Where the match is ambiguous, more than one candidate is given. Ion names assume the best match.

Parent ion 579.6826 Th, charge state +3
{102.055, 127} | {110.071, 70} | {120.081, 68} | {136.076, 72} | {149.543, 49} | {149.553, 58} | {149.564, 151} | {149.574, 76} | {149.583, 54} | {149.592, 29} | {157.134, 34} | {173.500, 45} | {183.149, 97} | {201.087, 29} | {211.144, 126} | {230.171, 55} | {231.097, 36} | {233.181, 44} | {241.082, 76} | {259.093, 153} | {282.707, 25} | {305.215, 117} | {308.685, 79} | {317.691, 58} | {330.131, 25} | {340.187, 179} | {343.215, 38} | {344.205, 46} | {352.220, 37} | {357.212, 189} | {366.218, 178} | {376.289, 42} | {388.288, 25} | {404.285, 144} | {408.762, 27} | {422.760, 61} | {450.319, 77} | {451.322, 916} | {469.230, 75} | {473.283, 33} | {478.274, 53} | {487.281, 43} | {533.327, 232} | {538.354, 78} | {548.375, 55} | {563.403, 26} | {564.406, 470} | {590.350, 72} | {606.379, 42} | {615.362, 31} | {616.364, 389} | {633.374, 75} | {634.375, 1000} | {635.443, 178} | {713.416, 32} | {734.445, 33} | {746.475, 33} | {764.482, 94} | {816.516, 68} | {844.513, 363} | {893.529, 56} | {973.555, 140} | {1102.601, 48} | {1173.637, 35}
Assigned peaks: 634.375 b3, 451.322 y1, 564.406 y2, 616.364 b3-H2O, 844.513 b5, 533.327 b2, 340.187 int(PLE), 635.443 y3, 259.093 int(EE), 404.285 b1, 973.555 b6, 102.055 immonium E, 211.144 int(PL), 305.215 tag ion, 183.149 int(PL-CO), 764.482 y4, 241.082 int(EE-H2O), 469.230 int(PLEE), 816.516 a5, 893.529 y5, 1102.601 b7, 606.379 a3, 376.289 a1, 231.097 int(ET), 1173.637 b8, 746.475 y4-H2O, 713.416 b4-H2O, 201.087 int(EA), 330.131 int(EEA), 282.707 y2²⁺
Match: (+304.21)-VETPLEEAIK(+304.21) (prob. 99%)
Modified residues: a TMTpro tag on the N-terminus and a TMTpro tag on K10 | Elemental formula: C66[13C]14H135N13[15N]4O24 | Error: +2.5 ppm | Backbone bonds with an ion: 8 of 9 | Protein's organism: Mus musculus | Measured neutral mass: 1736.026 Da | Order not fixed by the main ion series: P4-L5

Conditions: In terms of species, the sample is from Mus musculus. Digestion protease: trypsin. Run on Orbitrap Fusion, fragmented with HCD.